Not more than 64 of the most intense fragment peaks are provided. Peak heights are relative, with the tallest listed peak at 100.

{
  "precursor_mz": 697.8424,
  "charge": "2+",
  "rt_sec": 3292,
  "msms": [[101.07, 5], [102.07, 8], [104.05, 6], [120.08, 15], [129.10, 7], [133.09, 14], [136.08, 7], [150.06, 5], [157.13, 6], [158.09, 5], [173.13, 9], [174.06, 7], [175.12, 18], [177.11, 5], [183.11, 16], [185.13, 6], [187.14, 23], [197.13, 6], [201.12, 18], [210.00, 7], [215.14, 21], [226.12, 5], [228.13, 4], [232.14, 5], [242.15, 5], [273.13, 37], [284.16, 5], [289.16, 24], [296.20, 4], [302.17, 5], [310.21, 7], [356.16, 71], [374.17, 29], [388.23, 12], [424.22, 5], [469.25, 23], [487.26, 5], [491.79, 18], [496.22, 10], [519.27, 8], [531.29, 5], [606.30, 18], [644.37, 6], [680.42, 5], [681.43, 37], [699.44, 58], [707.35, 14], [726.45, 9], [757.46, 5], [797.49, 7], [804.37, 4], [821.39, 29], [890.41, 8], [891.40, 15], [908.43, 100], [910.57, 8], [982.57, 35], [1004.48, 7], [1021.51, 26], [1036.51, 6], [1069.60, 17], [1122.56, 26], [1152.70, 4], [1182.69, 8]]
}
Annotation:
y1: 175.12
y2: 232.14
y3: 289.16
y4: 388.23
y5: 519.27
y6: 606.30
y7: 707.35
y8: 821.39
y9: 908.43
y10: 1021.51
y11: 1122.56
b1: 174.06
b2: 273.13
b3: 374.17
b4: 487.26
y1-NH3: 158.09
y8-NH3: 804.37
y9-H2O: 890.41
y9-NH3: 891.40
y10-NH3: 1004.48
b3-H2O: 356.16
b4-H2O: 469.25
VT-CO internal: 173.13
VT-H2O internal: 183.11
TL-CO internal: 187.14
TL-H2O internal: 197.13
VT internal: 201.12
TL internal: 215.14
TLS-H2O internal: 284.16
TLS internal: 302.17
immonium M: 104.05
Proposed peptide: (ac)-MVTLSNTSMVGGR
Est. probability: 0.99
Molecular formula: C56H99N17O20S2; Precursor mass error: +0.6 ppm; Bonds covered: 12 of 12; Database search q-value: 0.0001; Residues whose order the peaks leave open: none

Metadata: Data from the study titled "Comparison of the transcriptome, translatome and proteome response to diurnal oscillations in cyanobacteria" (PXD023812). Organism(s): Synechocystis sp. PCC 6803 substr. GT-I. The digestion used trypsin. The measurements used Q Exactive HF as the mass spectrometer and HCD for fragmentation.